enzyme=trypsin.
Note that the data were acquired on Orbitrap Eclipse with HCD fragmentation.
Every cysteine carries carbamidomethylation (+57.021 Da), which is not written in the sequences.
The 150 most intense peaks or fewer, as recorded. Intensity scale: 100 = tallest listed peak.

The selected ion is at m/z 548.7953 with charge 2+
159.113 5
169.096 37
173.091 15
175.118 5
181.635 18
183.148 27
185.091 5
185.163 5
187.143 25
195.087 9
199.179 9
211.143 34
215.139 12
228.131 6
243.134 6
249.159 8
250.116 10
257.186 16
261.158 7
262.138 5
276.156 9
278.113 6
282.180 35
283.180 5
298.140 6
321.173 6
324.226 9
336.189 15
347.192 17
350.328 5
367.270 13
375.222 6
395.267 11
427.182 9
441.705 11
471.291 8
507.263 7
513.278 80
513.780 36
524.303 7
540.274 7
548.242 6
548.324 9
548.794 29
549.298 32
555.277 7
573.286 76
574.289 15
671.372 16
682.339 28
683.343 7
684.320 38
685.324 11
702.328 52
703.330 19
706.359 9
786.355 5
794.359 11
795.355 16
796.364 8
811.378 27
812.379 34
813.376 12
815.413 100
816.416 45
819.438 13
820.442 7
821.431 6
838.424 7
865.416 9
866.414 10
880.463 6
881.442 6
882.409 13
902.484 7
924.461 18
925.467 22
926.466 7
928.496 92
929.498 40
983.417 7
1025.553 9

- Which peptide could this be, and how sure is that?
  APLIEPEAEK
Confidence: very strong, 99%

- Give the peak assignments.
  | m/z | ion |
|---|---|
| 169.096 | b2 |
| 183.148 | int(PL-CO) |
| 211.143 | int(PL) |
| 215.139 | int(IE-CO) |
| 243.134 | int(IE) |
| 276.156 | y2 |
| 282.180 | b3 |
| 283.180 | b3 13C |
| 298.140 | int(PEA) |
| 324.226 | int(PLI) |
| 347.192 | y3 |
| 367.270 | a4 |
| 395.267 | b4 |
| 427.182 | int(EPEA) |
| 513.278 | y9²⁺ |
| 513.780 | y9²⁺ 13C |
| 524.303 | b5 |
| 540.274 | precursor-NH3²⁺ |
| 548.794 | precursor²⁺ |
| 549.298 | precursor²⁺ 13C |
| 555.277 | y5-H2O |
| 573.286 | y5 |
| 574.289 | y5 13C |
| 684.320 | y6-H2O |
| 685.324 | y6-H2O 13C |
| 702.328 | y6 |
| 703.330 | y6 13C |
| 815.413 | y7 |
| 816.416 | y7 13C |
| 821.431 | b8 |
| 928.496 | y8 |
| 929.498 | y8 13C |
| 1025.553 | y9 |

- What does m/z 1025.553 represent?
  m/z 1025.553 is assigned as y9, that is, the last 9 residues (PLIEPEAEK), charge 1+.

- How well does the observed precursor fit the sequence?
  m/z (calc) = 548.7979; error = -4.7 ppm.

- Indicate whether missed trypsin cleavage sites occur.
  Zero.

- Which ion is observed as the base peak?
  Ion: y7. m/z: 815.413. Corresponds to the last 7 residues (IEPEAEK), charge 1+.